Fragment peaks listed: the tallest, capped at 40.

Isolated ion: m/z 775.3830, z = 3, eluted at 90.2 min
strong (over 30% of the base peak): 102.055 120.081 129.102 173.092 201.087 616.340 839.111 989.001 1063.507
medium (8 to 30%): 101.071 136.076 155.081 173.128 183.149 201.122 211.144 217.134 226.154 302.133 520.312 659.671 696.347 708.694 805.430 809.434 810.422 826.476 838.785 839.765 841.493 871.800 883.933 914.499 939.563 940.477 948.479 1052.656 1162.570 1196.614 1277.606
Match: AEFPIFDKVDVN(+0.98)GDNAAPLYK (90%)
Molecular formula: C107H158N24O34
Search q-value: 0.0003
Measured neutral mass: 2323.127 Da
Residues the ladder does not order: A1-E2, F6-K8, N12-A17, P18-K21
Fragment matches: 102.055 [Imm-E]; 120.081 [Imm-F]; 129.102 [y(1)-H2O]; 136.076 [Imm-Y]; 173.092 [a(2)]; 183.149 [internal-PI-CO]; 201.087 [b(2)]; 211.144 [internal-PI]; 520.312 [y(4)]; 659.671 [y(18)+++]; 708.694 [y(19)+++]; 883.933 [y(16)++]; 940.477 [y(17)++]; 948.479 [b(8)]; 989.001 [y(18)++]; 1063.507 [y(10)]; 1162.570 [b(10)]; 1277.606 [y(12)]

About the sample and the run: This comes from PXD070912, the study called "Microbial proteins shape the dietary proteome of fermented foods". Recorded for this sample: material: tempeh; extract: SDS lysate, S-Trap tryptic peptides. The digestion used trypsin. Fragmentation: HCD; instrument: Orbitrap Exploris 480.